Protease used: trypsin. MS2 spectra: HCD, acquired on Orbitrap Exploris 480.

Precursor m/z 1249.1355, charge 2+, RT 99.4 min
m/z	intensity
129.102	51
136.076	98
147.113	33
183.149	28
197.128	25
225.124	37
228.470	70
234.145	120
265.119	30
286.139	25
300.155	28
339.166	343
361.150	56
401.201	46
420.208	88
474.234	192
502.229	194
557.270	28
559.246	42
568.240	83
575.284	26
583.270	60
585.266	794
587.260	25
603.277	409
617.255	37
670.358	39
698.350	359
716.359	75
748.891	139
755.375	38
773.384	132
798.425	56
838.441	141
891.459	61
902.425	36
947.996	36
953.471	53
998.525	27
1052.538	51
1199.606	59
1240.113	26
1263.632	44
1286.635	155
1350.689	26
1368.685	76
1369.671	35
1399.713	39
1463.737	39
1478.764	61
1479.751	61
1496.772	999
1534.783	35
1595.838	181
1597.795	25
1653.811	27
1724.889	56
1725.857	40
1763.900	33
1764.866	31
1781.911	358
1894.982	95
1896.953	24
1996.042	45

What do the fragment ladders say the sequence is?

Taking the precursor at m/z 1249.1355 with its charge of 2+, we get a neutral mass of 2496.256 Da.

Starting from water plus a proton (19.018), the y series reads from the C-terminus:
y1 147.113: +128.095 = K
y2 234.145: +87.032 = S
y ion 420.208: +186.063 = maybe W, or A + D, or E + G; order not shown
y ion 583.270: +163.062 = Y
y ion 838.441: +255.171 = maybe R + V; order not shown
y ion 953.471: +115.030 = D
y ion 1052.538: +99.067 = V
y ion 1199.606: +147.068 = F
y ion 1286.635: +87.029 = S
y ion 1399.713: +113.078 = L/I
y ion 1496.772: +97.059 = P
y ion 1595.838: +99.066 = V
y ion 1724.889: +129.051 = E
y ion 1781.911: +57.022 = G
y ion 1894.982: +113.071 = L/I
y ion 1996.042: +101.060 = T
Intact peptide (MH+) less the final y ion: 501.22 = residues not identified by this step

The b-ion series, read from the N-terminus, with a start of 1.007 (one proton):
b ion 225.124: +224.117 = residues not identified by this step
b ion 339.166: +114.042 = N
b ion 502.229: +163.063 = Y
b ion 603.277: +101.048 = T
b ion 716.359: +113.082 = L/I
b ion 773.384: +57.025 = G
b ion 902.425: +129.041 = E

These singly charged ions give only part of the sequence: {224.117}NYTLGEVPLSFVD{255.171}Y{186.063}SK. Any L could be I.

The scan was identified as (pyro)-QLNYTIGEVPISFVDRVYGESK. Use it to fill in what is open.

Gap 224.117 -> (pyro)-QL (224.116)
Gap 255.171 -> RV (255.170)
Gap 186.063 -> GE (186.064)
The peptide's calculated mass is 2496.254 Da.

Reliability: confident, 99%
Interpreted peaks: y1-H2O at 129.102; imm(Y) at 136.076; y1 at 147.113; a2 at 197.128; b2 at 225.124; y2 at 234.145; YT internal at 265.119; GEV internal at 286.139; IGE internal at 300.155; b3 at 339.166; TIGE internal at 401.201; y4 at 420.208; a4 at 474.234; b4 at 502.229; a5 at 575.284; y5 at 583.270; b5-H2O at 585.266; b5 at 603.277; b6-H2O at 698.350; b6 at 716.359; y13²⁺ at 748.891; b7-H2O at 755.375; b7 at 773.384; y14²⁺ at 798.425; y7 at 838.441; y16²⁺ at 891.459; b8 at 902.425; y17²⁺ at 947.996; y8 at 953.471; y18²⁺ at 998.525; y9 at 1052.538; y10 at 1199.606; precursor-H2O²⁺ at 1240.113; y11 at 1286.635; y12 at 1399.713; y13-H2O at 1478.764; y13-NH3 at 1479.751; y13 at 1496.772; y14 at 1595.838; y15 at 1724.889; y16-H2O at 1763.900; y16-NH3 at 1764.866; y16 at 1781.911; y17 at 1894.982; y18 at 1996.042